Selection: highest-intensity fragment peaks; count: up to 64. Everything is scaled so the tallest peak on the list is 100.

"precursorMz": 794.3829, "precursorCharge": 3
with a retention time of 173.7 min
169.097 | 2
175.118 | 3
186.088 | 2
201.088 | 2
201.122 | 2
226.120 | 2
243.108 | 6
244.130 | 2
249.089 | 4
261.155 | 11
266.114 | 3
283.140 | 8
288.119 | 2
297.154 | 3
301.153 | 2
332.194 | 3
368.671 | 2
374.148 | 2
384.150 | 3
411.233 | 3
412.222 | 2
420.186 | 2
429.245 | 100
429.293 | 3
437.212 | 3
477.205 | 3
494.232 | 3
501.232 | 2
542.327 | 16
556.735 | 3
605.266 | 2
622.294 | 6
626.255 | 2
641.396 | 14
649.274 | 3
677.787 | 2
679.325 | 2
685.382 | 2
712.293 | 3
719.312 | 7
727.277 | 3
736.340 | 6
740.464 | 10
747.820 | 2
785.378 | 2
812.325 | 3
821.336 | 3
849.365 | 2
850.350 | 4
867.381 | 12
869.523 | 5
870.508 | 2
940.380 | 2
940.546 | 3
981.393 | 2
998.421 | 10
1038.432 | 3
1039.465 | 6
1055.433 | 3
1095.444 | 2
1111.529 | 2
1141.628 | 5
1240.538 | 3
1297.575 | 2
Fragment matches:
int. PA	169.097
b2	186.088
int. AE	201.088
int. GGQ	243.108
y2-NH3	244.130
y2	261.155
b3-NH3	266.114
b3	283.140
int. SAE	288.119
y3	332.194
int. QGGM	374.148
y4-H2O	411.233
y4-NH3	412.222
b5-NH3	420.186
y4	429.245
b5	437.212
b6-NH3	477.205
b6	494.232
y5	542.327
b7-NH3	605.266
b7	622.294
y6	641.396
b8	679.325
b9-NH3	719.312
b9	736.340
y7	740.464
b10-H2O	849.365
b10-NH3	850.350
b10	867.381
y8	869.523
y9	940.546
b11-NH3	981.393
b11	998.421
b12-NH3	1038.432
b12	1055.433
b13-NH3	1095.444
y12	1141.628
b14	1240.538
Best match: QGPPGGQGGMMGGQGGSAEVVIPANK
How sure: 0.99
Elemental formula: C98H161N31O34S2
Theoretical neutral mass: 2380.1264 Da
Bond coverage: 19 of 25
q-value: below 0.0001
Source protein: K Homology domain-containing protein (TRIADDRAFT_53440, B3RP85)
Measured neutral mass: 2380.127 Da

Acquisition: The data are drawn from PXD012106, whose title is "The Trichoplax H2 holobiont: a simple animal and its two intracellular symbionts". Biological source: Trichoplax sp. H2. Experimental condition: material: whole animals. The proteins were cleaved with trypsin. MS/MS on Q Exactive, fragmentation by HCD.